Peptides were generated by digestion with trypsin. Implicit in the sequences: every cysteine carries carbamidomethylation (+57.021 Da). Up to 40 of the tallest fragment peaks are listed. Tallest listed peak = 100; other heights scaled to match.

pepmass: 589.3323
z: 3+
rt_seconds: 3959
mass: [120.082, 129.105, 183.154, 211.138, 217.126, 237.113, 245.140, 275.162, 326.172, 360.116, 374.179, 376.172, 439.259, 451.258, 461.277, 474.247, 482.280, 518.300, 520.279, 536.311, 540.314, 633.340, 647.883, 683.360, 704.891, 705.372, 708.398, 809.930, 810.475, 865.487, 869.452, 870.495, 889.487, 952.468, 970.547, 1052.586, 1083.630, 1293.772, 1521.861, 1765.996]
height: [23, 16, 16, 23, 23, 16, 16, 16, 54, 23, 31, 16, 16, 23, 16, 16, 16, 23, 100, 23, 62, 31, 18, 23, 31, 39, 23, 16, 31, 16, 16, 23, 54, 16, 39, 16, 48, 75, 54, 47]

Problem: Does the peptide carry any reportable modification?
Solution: No, there is none to report.

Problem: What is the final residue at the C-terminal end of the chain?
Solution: Lysine, written K.

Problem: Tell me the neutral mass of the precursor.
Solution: 1764.975 Da, which is the difference m/z − 1.00728 multiplied by 3.

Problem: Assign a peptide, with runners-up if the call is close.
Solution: FPLDPLITHVLPFEK
How sure: 0.99

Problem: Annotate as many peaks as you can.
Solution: y4 520.279; y11 1293.772; y14+++ 540.314; PLD internal 326.172; y13 1521.861; y9 1083.630; precursor 1765.996; y8 970.547; y5 633.340; y12++ 704.891; b14++ 810.475; PFE internal 374.179; a2 217.126; b6 683.360; Imm-F 120.082; PLDPL internal 536.311; y1-H2O 129.105; LDPL internal 439.259